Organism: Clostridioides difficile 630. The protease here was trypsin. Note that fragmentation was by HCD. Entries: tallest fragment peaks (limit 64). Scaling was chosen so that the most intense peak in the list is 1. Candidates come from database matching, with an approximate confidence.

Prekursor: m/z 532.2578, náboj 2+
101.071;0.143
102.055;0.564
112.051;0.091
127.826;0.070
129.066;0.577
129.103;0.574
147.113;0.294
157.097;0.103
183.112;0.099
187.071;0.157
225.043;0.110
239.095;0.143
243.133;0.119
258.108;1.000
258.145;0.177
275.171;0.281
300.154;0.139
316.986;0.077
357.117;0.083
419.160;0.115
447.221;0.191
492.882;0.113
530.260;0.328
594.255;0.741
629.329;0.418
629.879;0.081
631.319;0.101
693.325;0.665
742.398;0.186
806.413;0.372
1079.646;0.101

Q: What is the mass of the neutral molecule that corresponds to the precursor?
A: From (m/z − 1.00728) × 2 we get 1062.501 Da.

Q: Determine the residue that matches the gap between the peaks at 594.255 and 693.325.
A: The spacing comes out at 99.070. That corresponds to valine (V), residue mass 99.068.

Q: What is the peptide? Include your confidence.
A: AGELVM(+15.99)GDQK - 0.99

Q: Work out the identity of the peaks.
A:
mz,ion
101.07,a2
102.06,immonium E
129.07,b2
129.10,y1-18
147.11,y1
187.07,GE internal
243.13,EL internal
258.11,b3
258.15,y2-17
275.17,y2
300.15,GEL internal
419.16,VM(+15.99)GD internal
447.22,y4
530.26,y5-64
594.26,y5
629.33,y6-64
693.33,y6
806.41,y7

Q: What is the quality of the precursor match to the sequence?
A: Against the calculated m/z of 532.2581, the error is -0.5 ppm.

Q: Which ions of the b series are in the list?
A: b2 and b3.